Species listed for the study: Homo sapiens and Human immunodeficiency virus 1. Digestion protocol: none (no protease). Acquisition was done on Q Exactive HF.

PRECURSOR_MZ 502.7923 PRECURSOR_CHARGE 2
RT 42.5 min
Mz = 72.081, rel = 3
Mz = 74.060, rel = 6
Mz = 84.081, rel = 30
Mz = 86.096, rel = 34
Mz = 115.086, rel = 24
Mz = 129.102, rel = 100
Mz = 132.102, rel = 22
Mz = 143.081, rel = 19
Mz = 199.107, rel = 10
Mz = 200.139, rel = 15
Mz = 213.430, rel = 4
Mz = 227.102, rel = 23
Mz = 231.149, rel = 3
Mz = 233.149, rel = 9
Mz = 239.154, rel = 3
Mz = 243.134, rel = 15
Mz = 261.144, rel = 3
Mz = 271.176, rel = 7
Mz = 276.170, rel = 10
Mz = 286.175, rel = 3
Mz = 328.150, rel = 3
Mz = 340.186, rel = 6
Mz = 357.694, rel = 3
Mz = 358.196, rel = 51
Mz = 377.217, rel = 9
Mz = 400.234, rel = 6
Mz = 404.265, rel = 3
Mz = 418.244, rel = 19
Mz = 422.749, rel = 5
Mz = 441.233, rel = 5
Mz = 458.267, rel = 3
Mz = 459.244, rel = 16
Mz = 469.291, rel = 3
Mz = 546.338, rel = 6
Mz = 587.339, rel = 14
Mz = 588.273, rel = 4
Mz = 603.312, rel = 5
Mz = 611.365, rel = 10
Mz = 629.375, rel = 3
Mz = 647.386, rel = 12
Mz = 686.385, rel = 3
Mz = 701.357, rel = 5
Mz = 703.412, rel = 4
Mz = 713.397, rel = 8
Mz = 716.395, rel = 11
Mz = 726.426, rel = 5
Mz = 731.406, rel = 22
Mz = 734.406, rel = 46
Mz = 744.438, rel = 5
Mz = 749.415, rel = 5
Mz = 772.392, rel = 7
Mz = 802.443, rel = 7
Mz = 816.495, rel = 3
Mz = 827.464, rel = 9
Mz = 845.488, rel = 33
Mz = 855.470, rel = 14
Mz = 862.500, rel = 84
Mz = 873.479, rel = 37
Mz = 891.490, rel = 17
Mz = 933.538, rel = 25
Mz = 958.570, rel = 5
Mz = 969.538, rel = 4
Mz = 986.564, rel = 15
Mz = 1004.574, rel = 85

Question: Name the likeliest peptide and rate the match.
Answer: AAKFKTPEL (0.99)

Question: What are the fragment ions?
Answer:
- 1004.574: parent
- 862.500: y(7)
- 358.196: y(3)
- 734.406: y(6)
- 873.479: b(8)
- 86.096: L/I immonium
- 845.488: a(8)
- 84.081: K-NH3 immonium
- 933.538: y(8)
- 115.086: a(2)
- 227.102: int(PE)
- 132.102: y(1)
- 418.244: b(4)
- 143.081: b(2)
- 459.244: y(4)
- 243.134: y(2)-H2O
- 200.139: int(AK)
- 587.339: y(5)
- 855.470: b(8)-H2O
- 647.386: b(6)
- 716.395: y(6)-H2O
- 276.170: int(KF)
- 199.107: int(TP)
- 377.217: int(FKT)
- 271.176: b(3)
- 400.234: b(4)-H2O
- 546.338: b(5)
- 340.186: y(3)-H2O
- 74.060: T immonium
- 422.749: y(7)-H2O²⁺
- 441.233: y(4)-H2O
- 744.438: b(7)
- 726.426: b(7)-H2O
- 458.267: y(8)-H2O²⁺
- 404.265: int(KFK)
- 261.144: y(2)
- 328.150: int(TPE)
- 629.375: b(6)-H2O